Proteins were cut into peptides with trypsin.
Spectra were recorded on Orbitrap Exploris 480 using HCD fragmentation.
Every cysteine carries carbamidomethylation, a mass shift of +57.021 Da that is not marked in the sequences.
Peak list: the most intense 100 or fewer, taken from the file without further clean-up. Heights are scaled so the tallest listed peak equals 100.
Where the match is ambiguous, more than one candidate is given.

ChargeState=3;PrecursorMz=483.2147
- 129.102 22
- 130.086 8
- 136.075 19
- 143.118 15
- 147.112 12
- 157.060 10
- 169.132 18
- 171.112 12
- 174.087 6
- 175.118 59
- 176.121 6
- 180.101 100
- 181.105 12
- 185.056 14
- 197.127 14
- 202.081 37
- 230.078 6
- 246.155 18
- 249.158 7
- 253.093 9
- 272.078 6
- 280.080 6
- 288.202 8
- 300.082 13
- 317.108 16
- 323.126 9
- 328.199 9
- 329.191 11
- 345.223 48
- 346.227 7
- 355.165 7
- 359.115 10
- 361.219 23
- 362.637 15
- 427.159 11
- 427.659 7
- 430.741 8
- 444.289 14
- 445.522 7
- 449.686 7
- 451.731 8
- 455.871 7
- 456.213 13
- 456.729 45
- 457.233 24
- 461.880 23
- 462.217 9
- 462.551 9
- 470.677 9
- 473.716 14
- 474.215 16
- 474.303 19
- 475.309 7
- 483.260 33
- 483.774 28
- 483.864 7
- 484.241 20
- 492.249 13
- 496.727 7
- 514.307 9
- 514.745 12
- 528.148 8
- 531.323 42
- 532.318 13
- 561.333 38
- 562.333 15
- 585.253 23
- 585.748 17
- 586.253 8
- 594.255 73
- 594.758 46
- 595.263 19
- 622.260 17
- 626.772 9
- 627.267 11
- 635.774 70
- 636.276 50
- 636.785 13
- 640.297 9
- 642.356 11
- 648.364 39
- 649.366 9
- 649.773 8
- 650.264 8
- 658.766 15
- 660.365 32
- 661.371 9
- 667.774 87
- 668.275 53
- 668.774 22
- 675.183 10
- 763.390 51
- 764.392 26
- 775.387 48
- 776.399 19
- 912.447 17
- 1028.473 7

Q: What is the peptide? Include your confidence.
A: LM(+15.99)CDHDESVVAR
Est. probability: 99%
Alternatives: n/a

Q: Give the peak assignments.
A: y1 = 175.118, y1 M+1 = 176.121, b2-CH4SO = 197.127, y2 = 246.155, y3-NH3 = 328.199, y3 = 345.223, y3 M+1 = 346.227, y4 = 444.289, y8^2+ = 456.729, y8^2+ M+1 = 457.233, precursor-CH4SO^3+ = 461.880, precursor-CH4SO^3+ M+1 = 462.217, precursor-CH4SO^3+ M+2 = 462.551, CDHD internal = 528.148, y5 = 531.323, y10-H2O^2+ = 585.253, y10^2+ = 594.255, y10^2+ M+1 = 594.758, y10^2+ M+2 = 595.263, y11-CH4SO^2+ = 635.774, y11-CH4SO^2+ M+1 = 636.276, y6-H2O = 642.356, y11-H2O^2+ = 658.766, y6 = 660.365, y6 M+1 = 661.371, y11^2+ = 667.774, y11^2+ M+1 = 668.275, y11^2+ M+2 = 668.774, y7 = 775.387, y8 = 912.447

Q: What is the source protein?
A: Beta-catenin-like protein hmp-2 (hmp-2, O44326), residues 86 to 97.

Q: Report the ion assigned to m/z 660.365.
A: m/z 660.365: y6, the last 6 residues (ESVVAR), charge 1+.